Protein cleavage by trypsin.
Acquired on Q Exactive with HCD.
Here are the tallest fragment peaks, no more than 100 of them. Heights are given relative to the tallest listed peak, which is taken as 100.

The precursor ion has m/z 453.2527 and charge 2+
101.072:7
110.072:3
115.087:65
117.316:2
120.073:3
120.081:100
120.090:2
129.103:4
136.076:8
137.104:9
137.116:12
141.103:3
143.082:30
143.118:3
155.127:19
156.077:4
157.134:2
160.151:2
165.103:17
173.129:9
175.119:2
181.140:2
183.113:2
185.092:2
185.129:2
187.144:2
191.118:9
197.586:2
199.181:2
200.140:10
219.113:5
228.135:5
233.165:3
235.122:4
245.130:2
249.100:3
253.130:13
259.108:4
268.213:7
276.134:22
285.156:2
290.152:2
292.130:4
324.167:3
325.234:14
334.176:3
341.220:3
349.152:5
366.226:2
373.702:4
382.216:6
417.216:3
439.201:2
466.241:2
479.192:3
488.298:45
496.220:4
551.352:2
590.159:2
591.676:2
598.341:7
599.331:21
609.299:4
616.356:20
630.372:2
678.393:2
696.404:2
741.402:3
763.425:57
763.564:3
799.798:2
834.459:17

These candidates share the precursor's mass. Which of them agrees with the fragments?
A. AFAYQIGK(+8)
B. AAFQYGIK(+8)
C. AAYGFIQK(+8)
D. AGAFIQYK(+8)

Option B. Matched b and y ion counts: 6 for A, 10 for B, 5 for C and 2 for D.

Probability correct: 0.99
Matched peaks:
y1 155.127
y2 268.213
y3 325.234
y4 488.298
y5 616.356
y6 763.425
y6(2+) 382.216
y7 834.459
b2 143.082
b3 290.152
y1-H2O 137.116
y5-NH3 599.331
y6-NH3(2+) 373.702
a2 115.087
internal AF-CO 191.118
internal AF 219.113
internal FQ 276.134
internal QY 292.130
internal YGI 334.176
internal QYG 349.152
internal FQY 439.201
internal FQYG 496.220
immonium Q 101.072
immonium F 120.081
immonium Y 136.076